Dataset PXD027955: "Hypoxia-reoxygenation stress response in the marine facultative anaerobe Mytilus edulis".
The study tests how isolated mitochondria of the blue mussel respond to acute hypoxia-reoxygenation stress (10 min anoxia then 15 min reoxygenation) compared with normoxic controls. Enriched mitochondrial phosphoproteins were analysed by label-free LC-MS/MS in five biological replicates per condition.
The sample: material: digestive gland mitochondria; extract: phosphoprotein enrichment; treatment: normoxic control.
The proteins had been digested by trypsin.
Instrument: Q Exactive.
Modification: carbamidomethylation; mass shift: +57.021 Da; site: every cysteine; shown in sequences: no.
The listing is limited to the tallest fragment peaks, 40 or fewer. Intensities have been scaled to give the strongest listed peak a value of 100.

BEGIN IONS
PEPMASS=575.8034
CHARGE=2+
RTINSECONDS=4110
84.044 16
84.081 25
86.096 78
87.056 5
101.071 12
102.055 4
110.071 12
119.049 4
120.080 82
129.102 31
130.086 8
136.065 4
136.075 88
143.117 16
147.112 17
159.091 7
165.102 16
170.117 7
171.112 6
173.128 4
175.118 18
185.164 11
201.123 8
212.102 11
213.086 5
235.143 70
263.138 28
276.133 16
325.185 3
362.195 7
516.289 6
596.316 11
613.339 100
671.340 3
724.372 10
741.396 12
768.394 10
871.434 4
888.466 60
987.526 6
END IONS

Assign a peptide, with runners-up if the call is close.
YVFQPNLNR
Probability correct: 99%

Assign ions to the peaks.
y1 175.118; y4 516.289; y5 613.339; y6 741.396; y7 888.466; y8 987.526; b2 263.138; y5-NH3 596.316; y6-NH3 724.372; y7-NH3 871.434; a2 235.143; PN internal 212.102; FQ internal 276.133; PNL internal 325.185; immonium Q-NH3 84.044; immonium L/I 86.096; immonium N 87.056; immonium Q 101.071; immonium F 120.080; immonium Y 136.075